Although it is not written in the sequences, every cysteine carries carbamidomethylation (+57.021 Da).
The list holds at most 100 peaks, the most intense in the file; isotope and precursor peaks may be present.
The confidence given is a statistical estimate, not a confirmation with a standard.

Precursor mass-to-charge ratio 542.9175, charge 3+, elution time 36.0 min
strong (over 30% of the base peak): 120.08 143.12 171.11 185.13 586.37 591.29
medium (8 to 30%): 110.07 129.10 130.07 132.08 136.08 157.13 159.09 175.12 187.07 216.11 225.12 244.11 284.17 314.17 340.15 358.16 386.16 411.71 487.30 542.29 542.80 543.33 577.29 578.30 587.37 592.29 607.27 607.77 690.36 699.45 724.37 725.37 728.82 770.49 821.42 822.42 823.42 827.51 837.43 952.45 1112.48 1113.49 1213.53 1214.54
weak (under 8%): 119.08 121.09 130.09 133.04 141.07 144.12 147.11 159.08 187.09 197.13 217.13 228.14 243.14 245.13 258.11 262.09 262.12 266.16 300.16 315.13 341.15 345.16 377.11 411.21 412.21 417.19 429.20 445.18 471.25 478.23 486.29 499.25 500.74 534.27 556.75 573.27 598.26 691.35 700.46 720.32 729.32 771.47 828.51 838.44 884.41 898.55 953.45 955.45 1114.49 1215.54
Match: AVGWTCDFVGSYHK
Certainty: 0.99
Molecular formula: C74H103N19O21S
Calculated monoisotopic mass: 1625.7297 Da
Precursor mass error: +0.6 ppm
Bond coverage: 11 of 13
Species: Homo sapiens
Observed mass: 1625.731 Da
Peak annotations:
147.11	y1
284.17	y2
534.27	y4
591.29	y5
690.36	y6
837.43	y7
952.45	y8
1112.48	y9
556.75	y9++
1213.53	y10
607.27	y10++
728.82	y12++
171.11	b2
228.14	b3
129.10	y1-H2O
130.09	y1-NH3
266.16	y2-H2O
573.27	y5-H2O
598.26	y10-H2O++
720.32	y12-NH3++
143.12	a2
377.11	internal-TCD
445.18	internal-GSYH
110.07	imm H
120.08	imm F
133.04	imm C(cam)
136.08	imm Y
159.09	imm W
121.09	imm F isotope
144.12	a2 isotope
592.29	y5 isotope
607.77	y10++ isotope
729.32	y12++ isotope
953.45	y8 isotope
1113.49	y9 isotope
1114.49	y9 2nd isotope
1214.54	y10 isotope
1215.54	y10 2nd isotope

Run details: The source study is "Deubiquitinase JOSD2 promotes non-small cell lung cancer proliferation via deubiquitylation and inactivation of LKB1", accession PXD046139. Source organism: Homo sapiens. The peptides come from proteins digested with trypsin. Measured on Q Exactive Plus (HCD).